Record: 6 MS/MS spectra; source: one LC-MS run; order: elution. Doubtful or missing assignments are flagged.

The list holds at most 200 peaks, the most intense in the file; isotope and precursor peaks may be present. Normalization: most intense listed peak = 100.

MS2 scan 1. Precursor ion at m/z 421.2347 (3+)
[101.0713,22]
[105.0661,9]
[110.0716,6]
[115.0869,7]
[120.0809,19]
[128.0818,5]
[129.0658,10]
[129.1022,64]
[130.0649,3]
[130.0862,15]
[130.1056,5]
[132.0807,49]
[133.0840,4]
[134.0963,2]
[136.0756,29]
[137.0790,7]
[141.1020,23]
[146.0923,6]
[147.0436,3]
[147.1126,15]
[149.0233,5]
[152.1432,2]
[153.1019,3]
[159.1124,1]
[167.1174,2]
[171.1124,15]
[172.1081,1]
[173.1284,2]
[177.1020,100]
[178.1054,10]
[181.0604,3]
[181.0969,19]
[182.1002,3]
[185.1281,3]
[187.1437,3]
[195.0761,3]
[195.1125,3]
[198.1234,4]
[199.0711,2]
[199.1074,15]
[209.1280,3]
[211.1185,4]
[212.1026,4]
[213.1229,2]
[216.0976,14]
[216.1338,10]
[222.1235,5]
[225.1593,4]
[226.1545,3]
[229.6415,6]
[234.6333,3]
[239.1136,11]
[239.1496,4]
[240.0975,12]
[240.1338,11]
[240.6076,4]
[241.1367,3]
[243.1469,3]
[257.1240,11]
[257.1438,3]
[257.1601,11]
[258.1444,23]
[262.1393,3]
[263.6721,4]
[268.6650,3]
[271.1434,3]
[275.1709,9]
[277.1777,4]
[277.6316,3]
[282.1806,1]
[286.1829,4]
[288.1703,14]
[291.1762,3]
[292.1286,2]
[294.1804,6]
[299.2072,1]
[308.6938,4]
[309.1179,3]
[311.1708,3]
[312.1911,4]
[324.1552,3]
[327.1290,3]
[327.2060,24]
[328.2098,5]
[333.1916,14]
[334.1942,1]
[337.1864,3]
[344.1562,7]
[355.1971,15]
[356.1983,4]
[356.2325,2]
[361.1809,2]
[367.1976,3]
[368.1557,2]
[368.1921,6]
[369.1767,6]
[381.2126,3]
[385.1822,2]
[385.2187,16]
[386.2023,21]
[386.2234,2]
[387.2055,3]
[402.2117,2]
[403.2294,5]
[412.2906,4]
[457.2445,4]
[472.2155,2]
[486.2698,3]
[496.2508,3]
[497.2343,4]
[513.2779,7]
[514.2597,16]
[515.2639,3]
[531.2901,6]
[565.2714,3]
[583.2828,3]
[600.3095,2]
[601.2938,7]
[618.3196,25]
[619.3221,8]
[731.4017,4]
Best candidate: (cam)-FKPTLSQQQK
Match probability: 60%
Next best: FK(cam)PTLSQQQK (10%)
The doubt is over which residue is modified.
Fragment matches, taking the likeliest candidate: 101.0713 is imm(Q), 120.0809 is imm(F), 129.1022 is y1-H2O, 130.0862 is y1-NH3, 130.1056 is y1-H2O 13C, 147.1126 is y1, 177.1020 is a1, 178.1054 is a1 13C, 257.1438 is b4-H2O²⁺, 257.1601 is y2-H2O, 258.1444 is y2-NH3, 275.1709 is y2, 294.1804 is internal PTL-H2O, 312.1911 is internal PTL, 333.1916 is b2, 334.1942 is b2 13C, 344.1562 is internal SQQ, 385.1822 is internal QQQ, 385.2187 is y3-H2O, 386.2023 is y3-NH3, 386.2234 is y3-H2O 13C, 387.2055 is y3-NH3 13C, 403.2294 is y3, 472.2155 is internal SQQQ, 513.2779 is b4-H2O, 514.2597 is b4-NH3, 515.2639 is b4-NH3 13C, 531.2901 is b4, 600.3095 is y5-H2O, 601.2938 is y5-NH3, 618.3196 is y5, 619.3221 is y5 13C, 731.4017 is b6

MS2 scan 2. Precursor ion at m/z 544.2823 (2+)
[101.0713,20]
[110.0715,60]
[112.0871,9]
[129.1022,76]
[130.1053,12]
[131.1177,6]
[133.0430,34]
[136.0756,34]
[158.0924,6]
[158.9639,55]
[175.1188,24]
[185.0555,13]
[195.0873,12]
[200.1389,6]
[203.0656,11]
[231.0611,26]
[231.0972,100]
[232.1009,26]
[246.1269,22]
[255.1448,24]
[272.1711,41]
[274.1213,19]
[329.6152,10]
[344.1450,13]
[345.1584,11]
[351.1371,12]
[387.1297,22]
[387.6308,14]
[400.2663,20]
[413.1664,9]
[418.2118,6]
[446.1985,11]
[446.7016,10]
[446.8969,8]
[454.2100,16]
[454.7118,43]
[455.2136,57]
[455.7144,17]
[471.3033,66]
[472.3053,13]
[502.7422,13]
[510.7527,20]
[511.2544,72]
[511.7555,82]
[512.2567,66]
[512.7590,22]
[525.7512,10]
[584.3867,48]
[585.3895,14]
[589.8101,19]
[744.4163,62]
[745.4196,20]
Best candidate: DDIC(cam)IAKPR
Match probability: 99%
Fragment matches: 112.0871 is imm(R-NH3), 133.0430 is imm(C(cam)), 158.0924 is y1-NH3, 175.1188 is y1, 203.0656 is a2, 231.0611 is b2, 255.1448 is y2-NH3, 272.1711 is y2, 344.1450 is b3, 345.1584 is internal C(cam)IA, 400.2663 is y3, 471.3033 is y4, 472.3053 is y4 13C, 584.3867 is y5, 585.3895 is y5 13C, 744.4163 is y6, 745.4196 is y6 13C

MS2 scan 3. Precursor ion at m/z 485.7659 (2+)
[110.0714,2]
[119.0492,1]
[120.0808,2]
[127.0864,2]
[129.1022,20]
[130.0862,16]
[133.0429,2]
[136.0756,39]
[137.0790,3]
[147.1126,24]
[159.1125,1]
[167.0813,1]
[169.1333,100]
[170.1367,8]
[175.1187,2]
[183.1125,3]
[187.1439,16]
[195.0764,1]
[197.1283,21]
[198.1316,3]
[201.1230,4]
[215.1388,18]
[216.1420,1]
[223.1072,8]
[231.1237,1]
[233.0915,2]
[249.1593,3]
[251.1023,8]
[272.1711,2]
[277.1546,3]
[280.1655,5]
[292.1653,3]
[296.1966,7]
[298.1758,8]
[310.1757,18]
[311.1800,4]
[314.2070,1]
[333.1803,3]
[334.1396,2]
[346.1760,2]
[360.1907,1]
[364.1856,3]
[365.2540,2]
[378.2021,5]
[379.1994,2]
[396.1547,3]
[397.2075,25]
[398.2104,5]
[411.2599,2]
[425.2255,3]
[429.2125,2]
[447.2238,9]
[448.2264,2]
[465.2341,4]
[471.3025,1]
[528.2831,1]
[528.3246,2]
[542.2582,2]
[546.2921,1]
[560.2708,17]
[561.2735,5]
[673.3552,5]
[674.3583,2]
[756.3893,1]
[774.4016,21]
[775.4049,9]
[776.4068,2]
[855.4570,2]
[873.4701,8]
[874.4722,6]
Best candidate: PVTLYSYK
Match probability: 99%
Fragment matches: 129.1022 is y1-H2O, 130.0862 is y1-NH3, 136.0756 is imm(Y), 137.0790 is imm(Y) 13C, 147.1126 is y1, 169.1333 is a2, 170.1367 is a2 13C, 183.1125 is internal VT-H2O, 187.1439 is internal TL-CO, 197.1283 is b2, 198.1316 is b2 13C, 201.1230 is internal VT, 215.1388 is internal TL, 216.1420 is internal TL 13C, 223.1072 is internal YS-CO, 233.0915 is internal YS-H2O, 249.1593 is internal LY-CO, 251.1023 is internal YS, 277.1546 is internal LY, 280.1655 is b3-H2O, 292.1653 is y2-H2O, 296.1966 is internal VTL-H2O, 298.1758 is b3, 310.1757 is y2, 311.1800 is y2 13C, 314.2070 is internal VTL, 346.1760 is internal LYS-H2O, 360.1907 is internal TLY-H2O, 364.1856 is internal LYS, 378.2021 is internal TLY, 379.1994 is y3-H2O, 397.2075 is y3, 398.2104 is y3 13C, 411.2599 is b4, 465.2341 is internal TLYS, 542.2582 is y4-H2O, 560.2708 is y4, 561.2735 is y4 13C, 673.3552 is y5, 674.3583 is y5 13C, 756.3893 is y6-H2O, 774.4016 is y6, 775.4049 is y6 13C, 776.4068 is y6 13C2, 855.4570 is y7-H2O, 873.4701 is y7, 874.4722 is y7 13C

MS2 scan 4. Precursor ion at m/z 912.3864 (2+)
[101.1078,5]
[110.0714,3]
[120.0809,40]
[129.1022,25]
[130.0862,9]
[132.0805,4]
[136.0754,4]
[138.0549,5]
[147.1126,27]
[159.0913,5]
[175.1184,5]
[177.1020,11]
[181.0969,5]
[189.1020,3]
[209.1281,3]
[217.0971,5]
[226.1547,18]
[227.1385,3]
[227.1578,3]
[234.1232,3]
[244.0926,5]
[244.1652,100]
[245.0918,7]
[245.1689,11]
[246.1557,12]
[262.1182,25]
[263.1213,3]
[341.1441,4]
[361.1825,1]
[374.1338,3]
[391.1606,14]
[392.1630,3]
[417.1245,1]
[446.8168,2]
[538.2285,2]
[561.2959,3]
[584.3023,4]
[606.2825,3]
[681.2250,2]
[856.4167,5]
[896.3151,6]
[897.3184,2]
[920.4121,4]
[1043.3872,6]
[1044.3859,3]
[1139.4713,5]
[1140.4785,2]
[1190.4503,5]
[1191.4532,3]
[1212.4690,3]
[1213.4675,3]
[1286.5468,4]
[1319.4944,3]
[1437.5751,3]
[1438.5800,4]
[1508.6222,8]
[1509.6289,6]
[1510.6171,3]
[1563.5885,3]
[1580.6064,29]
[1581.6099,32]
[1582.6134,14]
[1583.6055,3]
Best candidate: FNEFFSQSC(cam)APGADPK, carrying a sodium ion in place of a proton (+21.982 Da) at an undetermined site
Match probability: 40%
Fragment matches: 101.1078 is imm(K), 120.0809 is imm(F), 129.1022 is y1-H2O, 130.0862 is y1-NH3, 147.1126 is y1, 226.1547 is y2-H2O, 227.1385 is y2-NH3, 227.1578 is y2-H2O 13C, 234.1232 is a2, 244.0926 is internal NE, 244.1652 is y2, 245.0918 is b2-NH3, 245.1689 is y2 13C, 262.1182 is b2, 263.1213 is b2 13C, 374.1338 is b3-NH3, 391.1606 is b3, 392.1630 is b3 13C, 538.2285 is b4, 606.2825 is y6, 1139.4713 is y11, 1140.4785 is y11 13C, 1286.5468 is y12, 1563.5885 is b14-NH3, 1580.6064 is b14, 1581.6099 is b14 13C, 1582.6134 is b14 13C2, 1583.6055 is b14 13C3

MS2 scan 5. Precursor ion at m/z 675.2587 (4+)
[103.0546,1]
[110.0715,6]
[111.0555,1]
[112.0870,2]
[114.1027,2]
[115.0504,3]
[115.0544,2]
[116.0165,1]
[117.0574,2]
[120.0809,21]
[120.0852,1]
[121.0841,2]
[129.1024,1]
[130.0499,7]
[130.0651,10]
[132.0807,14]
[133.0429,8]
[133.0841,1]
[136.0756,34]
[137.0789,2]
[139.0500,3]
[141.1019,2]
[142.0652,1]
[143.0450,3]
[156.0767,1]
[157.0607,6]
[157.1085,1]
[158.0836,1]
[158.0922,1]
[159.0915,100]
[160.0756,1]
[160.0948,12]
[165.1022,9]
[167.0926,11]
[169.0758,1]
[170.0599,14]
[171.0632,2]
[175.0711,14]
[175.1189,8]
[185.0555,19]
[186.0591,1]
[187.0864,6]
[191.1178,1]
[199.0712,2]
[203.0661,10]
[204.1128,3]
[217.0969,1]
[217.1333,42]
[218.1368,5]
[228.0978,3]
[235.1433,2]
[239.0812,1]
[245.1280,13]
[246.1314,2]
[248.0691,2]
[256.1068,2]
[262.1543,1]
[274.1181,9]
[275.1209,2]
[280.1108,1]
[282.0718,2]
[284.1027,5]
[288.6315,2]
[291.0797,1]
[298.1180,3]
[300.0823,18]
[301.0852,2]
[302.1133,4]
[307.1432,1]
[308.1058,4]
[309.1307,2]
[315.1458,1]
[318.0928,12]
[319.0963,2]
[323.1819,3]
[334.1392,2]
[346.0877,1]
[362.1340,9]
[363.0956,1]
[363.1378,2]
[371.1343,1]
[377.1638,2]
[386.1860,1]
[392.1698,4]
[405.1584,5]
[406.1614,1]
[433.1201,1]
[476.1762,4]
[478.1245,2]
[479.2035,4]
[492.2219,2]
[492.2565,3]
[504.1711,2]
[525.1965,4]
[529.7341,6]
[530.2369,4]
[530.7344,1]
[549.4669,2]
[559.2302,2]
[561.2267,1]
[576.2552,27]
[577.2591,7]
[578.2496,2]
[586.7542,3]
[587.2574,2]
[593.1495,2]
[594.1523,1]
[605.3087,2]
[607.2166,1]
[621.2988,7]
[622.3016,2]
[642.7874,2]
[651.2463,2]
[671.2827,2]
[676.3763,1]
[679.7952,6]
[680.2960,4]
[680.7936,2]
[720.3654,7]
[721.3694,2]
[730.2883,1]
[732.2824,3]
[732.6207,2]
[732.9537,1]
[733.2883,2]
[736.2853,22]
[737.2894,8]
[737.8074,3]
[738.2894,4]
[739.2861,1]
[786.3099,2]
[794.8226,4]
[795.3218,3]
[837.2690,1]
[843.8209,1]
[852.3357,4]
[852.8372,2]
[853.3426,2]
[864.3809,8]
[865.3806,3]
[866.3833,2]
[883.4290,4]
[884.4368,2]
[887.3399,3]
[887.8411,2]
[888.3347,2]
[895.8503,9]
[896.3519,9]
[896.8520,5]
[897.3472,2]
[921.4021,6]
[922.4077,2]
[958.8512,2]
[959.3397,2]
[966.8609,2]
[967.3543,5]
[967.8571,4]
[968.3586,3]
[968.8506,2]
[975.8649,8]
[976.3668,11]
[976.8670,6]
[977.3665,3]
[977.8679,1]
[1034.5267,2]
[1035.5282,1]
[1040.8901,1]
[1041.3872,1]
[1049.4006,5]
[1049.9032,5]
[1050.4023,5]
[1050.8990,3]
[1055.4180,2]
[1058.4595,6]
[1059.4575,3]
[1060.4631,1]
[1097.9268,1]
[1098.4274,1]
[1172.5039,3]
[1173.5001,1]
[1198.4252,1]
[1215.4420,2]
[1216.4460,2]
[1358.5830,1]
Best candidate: DSDWPFC(cam)SDDDWNH(cam)KC(cam)PSGC(cam)R
Match probability: 60%
Next best: DSDWPFC(cam)SDDDWNHK(cam)C(cam)PSGC(cam)R (10%)
The doubt is over which residue is modified.
Fragment matches, taking the likeliest candidate: 110.0715 is imm(H), 112.0870 is imm(R-NH3), 120.0809 is imm(F), 121.0841 is imm(F) 13C, 133.0429 is imm(C(cam)), 157.1085 is y1-H2O, 158.0922 is y1-NH3, 159.0915 is imm(W), 160.0948 is imm(W) 13C, 175.0711 is a2, 175.1189 is y1, 185.0555 is b2-H2O, 186.0591 is b2-H2O 13C, 203.0661 is b2, 217.1333 is internal PF-CO, 218.1368 is internal PF-CO 13C, 245.1280 is internal PF, 246.1314 is internal PF 13C, 248.0691 is internal C(cam)S, 274.1181 is internal DW-CO, 275.1209 is internal DW-CO 13C, 280.1108 is internal FC(cam)-CO, 288.6315 is y5²⁺, 300.0823 is b3-H2O, 301.0852 is b3-H2O 13C, 302.1133 is internal DW, 308.1058 is internal FC(cam), 309.1307 is internal NH(cam), 318.0928 is b3, 319.0963 is b3 13C, 323.1819 is internal H(cam)K, 346.0877 is internal DDD, 363.0956 is internal C(cam)SD, 386.1860 is internal KC(cam)P, 392.1698 is y3, 405.1584 is internal PFC(cam), 406.1614 is internal PFC(cam) 13C, 433.1201 is internal SDDD, 476.1762 is a4, 478.1245 is internal C(cam)SDD, 479.2035 is y4, 504.1711 is b4, 529.7341 is y8²⁺, 530.2369 is y8²⁺ 13C, 530.7344 is y8²⁺ 13C2, 559.2302 is y5-NH3, 576.2552 is y5, 577.2591 is y5 13C, 586.7542 is y9²⁺, 587.2574 is y9²⁺ 13C, 607.2166 is internal PFC(cam)SD, 671.2827 is y10-NH3²⁺, 679.7952 is y10²⁺, 680.2960 is y10²⁺ 13C, 680.7936 is y10²⁺ 13C2, 730.2883 is b6-H2O, 732.2824 is y17³⁺, 732.6207 is y17³⁺ 13C, 732.9537 is y17³⁺ 13C2, 733.2883 is y17³⁺ 13C3, 736.2853 is y6, 737.2894 is y6 13C, 738.2894 is y6 13C2, 739.2861 is y6 13C3, 786.3099 is y12-NH3²⁺, 794.8226 is y12²⁺, 795.3218 is y12²⁺ 13C, 843.8209 is y13-NH3²⁺, 852.3357 is y13²⁺, 852.8372 is y13²⁺ 13C, 853.3426 is y13²⁺ 13C2, 864.3809 is y7, 865.3806 is y7 13C, 866.3833 is y7 13C2, 887.3399 is y14-NH3²⁺, 887.8411 is y14-NH3²⁺ 13C, 888.3347 is y14-NH3²⁺ 13C2, 895.8503 is y14²⁺, 896.3519 is y14²⁺ 13C, 896.8520 is y14²⁺ 13C2, 897.3472 is y14²⁺ 13C3, 966.8609 is y15-H2O²⁺, 967.3543 is y15-NH3²⁺, 967.8571 is y15-NH3²⁺ 13C, 968.3586 is y15-NH3²⁺ 13C2, 975.8649 is y15²⁺, 976.3668 is y15²⁺ 13C, 976.8670 is y15²⁺ 13C2, 977.3665 is y15²⁺ 13C3, 1040.8901 is y16-NH3²⁺, 1041.3872 is y16-NH3²⁺ 13C, 1049.4006 is y16²⁺, 1049.9032 is y16²⁺ 13C, 1050.4023 is y16²⁺ 13C2, 1050.8990 is y16²⁺ 13C3, 1058.4595 is y8, 1059.4575 is y8 13C, 1060.4631 is y8 13C2, 1097.9268 is y17²⁺, 1098.4274 is y17²⁺ 13C, 1172.5039 is y9, 1173.5001 is y9 13C, 1358.5830 is y10

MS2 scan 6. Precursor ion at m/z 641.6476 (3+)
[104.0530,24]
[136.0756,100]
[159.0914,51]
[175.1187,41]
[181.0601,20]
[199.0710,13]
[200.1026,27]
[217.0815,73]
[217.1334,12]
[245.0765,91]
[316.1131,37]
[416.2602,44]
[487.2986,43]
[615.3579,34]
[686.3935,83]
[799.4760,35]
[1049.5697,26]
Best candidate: DEAAN(deam)GLMASYLAQAGLAR
Match probability: 90%
Fragment matches: 104.0530 is imm(M), 136.0756 is imm(Y), 175.1187 is y1, 200.1026 is internal AQ, 217.0815 is a2, 245.0765 is b2, 316.1131 is b3, 416.2602 is y4, 487.2986 is y5, 615.3579 is y6, 686.3935 is y7, 799.4760 is y8, 1049.5697 is y10

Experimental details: The sample comes from Mus musculus. The study used heparin affinity proteomics to identify heparin-binding proteins in pancreas and plasma of normal mice and mice with caerulein-induced acute pancreatitis. This dataset covers the heparin-bound fraction of plasma from normal mice and mice with acute pancreatitis. The peptides come from proteins digested with trypsin. Instrument used: Q Exactive.